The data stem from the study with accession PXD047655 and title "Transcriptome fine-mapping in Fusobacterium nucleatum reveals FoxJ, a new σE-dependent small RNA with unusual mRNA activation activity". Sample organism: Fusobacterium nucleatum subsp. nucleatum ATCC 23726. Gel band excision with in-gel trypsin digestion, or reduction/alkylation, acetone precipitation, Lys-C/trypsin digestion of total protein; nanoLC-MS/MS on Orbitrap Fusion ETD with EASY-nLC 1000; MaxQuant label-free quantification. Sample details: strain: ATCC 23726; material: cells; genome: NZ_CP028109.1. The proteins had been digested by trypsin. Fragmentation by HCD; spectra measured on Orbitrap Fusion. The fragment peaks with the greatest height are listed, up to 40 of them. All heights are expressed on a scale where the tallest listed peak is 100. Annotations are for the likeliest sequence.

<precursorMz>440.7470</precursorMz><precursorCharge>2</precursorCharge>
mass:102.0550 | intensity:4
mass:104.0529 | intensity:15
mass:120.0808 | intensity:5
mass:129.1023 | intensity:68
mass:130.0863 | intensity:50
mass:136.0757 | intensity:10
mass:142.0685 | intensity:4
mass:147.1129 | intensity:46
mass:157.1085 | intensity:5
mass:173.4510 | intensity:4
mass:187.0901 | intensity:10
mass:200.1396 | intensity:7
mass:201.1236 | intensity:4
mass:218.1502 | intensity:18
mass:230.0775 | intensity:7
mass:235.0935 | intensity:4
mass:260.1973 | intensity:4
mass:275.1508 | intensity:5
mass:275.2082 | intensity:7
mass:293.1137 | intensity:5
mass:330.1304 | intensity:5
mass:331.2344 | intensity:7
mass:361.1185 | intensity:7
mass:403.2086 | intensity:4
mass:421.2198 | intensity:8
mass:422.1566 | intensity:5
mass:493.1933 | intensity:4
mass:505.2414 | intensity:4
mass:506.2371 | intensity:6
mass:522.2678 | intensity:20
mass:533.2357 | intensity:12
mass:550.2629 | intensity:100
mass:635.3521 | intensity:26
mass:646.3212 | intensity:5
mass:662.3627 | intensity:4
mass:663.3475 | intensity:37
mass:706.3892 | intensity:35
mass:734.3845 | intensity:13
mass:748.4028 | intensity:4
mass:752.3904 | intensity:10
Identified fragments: 147.1129 = y1 +K | 218.1502 = y2 +A | 331.2344 = y3 +L | 421.2198 = b3 +RYT | 550.2629 = b4 +E | 663.3475 = b5 +L | 734.3845 = b6 +A | 129.1023 = y1-H2O | 130.0863 = y1-NH3 | 200.1396 = y2-H2O | 201.1236 = y2-NH3 | 403.2086 = b3-H2O | 533.2357 = b4-NH3 | 646.3212 = b5-NH3 | 522.2678 = a4 | 635.3521 = a5 | 706.3892 = a6 | 102.0550 = imm. E | 136.0757 = imm. Y
Suggested sequence: RYTELAK (very high, 98%)
Formula: C39H65N11O12
Calculated monoisotopic mass: 879.4814 Da
Matched intensity: 79%
Backbone bonds with an ion: 4 of 6
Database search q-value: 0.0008
Protein's organism: Fusobacterium nucleatum
Residues whose order the peaks leave open: R1-T3